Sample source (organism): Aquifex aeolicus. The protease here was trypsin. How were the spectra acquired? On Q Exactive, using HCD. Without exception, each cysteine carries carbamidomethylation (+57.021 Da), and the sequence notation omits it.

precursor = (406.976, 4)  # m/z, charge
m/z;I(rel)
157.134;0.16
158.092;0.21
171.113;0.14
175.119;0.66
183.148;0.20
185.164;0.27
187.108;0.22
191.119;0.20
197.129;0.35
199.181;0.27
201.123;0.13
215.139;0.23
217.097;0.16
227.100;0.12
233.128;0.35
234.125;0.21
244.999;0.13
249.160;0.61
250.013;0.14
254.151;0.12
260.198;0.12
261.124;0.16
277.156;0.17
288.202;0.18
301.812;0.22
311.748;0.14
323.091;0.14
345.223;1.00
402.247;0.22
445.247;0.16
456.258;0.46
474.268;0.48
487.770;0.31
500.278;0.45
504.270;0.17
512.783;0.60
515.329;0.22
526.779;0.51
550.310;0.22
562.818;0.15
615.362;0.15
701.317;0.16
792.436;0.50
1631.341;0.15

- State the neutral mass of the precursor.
  1623.875 Da [(m/z − 1.00728) × 4].

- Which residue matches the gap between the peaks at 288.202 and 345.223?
  Observed 57.021, residue mass 57.021, matched to glycine (G).

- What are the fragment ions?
  345.223 = y3 | 175.119 = y1 | 526.779 = b9²⁺ | 792.436 = b7 | 474.268 = y4 | 456.258 = y4-H2O | 158.092 = y1-NH3 | 288.202 = y2 | 445.247 = b8²⁺

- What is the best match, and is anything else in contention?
  #1 KINEGIHPYVEGIR 0.99